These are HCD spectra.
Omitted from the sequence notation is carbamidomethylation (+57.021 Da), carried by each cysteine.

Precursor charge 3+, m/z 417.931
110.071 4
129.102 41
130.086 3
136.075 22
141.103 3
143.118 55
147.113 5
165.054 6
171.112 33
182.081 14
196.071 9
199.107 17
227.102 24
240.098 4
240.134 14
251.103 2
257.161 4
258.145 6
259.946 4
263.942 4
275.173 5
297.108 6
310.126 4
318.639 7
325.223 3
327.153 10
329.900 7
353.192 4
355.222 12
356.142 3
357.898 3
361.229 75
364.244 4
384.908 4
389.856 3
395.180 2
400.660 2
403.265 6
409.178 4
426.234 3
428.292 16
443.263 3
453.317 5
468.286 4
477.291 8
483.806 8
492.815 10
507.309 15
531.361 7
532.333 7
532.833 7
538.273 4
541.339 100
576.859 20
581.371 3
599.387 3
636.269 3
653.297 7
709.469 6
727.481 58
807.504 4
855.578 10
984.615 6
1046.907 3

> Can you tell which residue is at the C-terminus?
The residue is lysine (K).

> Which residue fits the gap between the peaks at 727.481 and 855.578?
Taking the difference yields 128.097, in agreement with lysine (K), residue mass 128.095.

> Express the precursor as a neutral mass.
1250.771 Da, obtained as 3 × (m/z − 1.00728).

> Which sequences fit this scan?
1. VAPEKPVKKQK | confident, 99%

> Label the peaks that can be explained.
y1-H2O at 129.102; y1-NH3 at 130.086; a2 at 143.118; y1 at 147.113; b2 at 171.112; int(PE-CO) at 199.107; int(PE) at 227.102; y2-H2O at 257.161; y2-NH3 at 258.145; y2 at 275.173; int(KPV) at 325.223; y9³⁺ at 361.229; y6²⁺ at 364.244; y10³⁺ at 384.908; y3 at 403.265; int(APEK) at 426.234; y7²⁺ at 428.292; int(KPVK) at 453.317; y8-H2O²⁺ at 483.806; y8²⁺ at 492.815; y4 at 531.361; y9-H2O²⁺ at 532.333; y9-H2O²⁺ M+1 at 532.833; y9²⁺ at 541.339; y10²⁺ at 576.859; y6 at 727.481; y7 at 855.578; y8 at 984.615